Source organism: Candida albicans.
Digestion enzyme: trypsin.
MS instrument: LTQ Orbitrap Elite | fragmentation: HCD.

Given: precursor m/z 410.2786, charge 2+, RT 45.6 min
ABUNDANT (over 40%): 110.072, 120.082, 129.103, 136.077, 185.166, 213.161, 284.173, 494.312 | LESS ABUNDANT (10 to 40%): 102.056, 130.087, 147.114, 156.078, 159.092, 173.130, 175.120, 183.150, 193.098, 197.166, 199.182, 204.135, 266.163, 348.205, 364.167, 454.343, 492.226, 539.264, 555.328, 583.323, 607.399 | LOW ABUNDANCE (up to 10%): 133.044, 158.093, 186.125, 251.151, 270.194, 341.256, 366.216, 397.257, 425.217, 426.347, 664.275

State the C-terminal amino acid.
K = lysine.

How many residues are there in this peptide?
Peptide length = 7 residues.

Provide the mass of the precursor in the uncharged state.
The calculation (m/z − 1.00728) × 2 returns 818.543 Da.

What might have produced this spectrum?
VLIPLHK
Confidence: 99%

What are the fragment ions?
a2+ 185.166 | imm(H) 110.072 | b2+ 213.161 | y4+ 494.312 | y1-H2O+ 129.103 | y2+ 284.173 | y1+ 147.114 | y2-H2O+ 266.163 | y5+ 607.399 | internal-PLH 348.205 | y1-NH3+ 130.087 | internal-LH 251.151 | y3+ 397.257

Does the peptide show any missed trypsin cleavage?
No.

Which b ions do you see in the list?
b2.

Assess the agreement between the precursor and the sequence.
The theoretical m/z is 410.2762, which gives an error of +5.9 ppm.

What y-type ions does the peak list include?
y1, y2, y3, y4 and y5.